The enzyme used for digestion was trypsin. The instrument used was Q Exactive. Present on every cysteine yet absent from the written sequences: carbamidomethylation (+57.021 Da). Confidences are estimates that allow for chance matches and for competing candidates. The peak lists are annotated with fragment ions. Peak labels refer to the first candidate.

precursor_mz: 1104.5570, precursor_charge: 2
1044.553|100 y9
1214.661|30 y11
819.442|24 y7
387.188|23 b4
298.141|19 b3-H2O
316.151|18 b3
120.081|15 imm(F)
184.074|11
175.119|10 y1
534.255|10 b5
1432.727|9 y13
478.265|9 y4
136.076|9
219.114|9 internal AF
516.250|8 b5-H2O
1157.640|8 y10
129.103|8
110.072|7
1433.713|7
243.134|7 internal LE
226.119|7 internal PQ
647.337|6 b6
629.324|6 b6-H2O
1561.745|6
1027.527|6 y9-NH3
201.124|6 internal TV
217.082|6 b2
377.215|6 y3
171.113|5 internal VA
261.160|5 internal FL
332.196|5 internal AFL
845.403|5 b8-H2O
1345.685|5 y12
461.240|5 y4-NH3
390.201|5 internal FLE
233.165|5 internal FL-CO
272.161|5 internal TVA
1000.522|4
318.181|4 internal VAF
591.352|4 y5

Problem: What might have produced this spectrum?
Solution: DTVAFLESMGLPQPMLTTTR
Certainty: 0.99

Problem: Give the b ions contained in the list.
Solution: b2, b3, b4, b5 and b6.

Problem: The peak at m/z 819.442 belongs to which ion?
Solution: The peak at m/z 819.442 is assigned to y7, which represents the last 7 residues (PMLTTTR), charge 1+.

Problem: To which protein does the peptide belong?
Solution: glycerol-3-phosphate dehydrogenase (NCU05454, F5HHQ6), residues 630 to 649.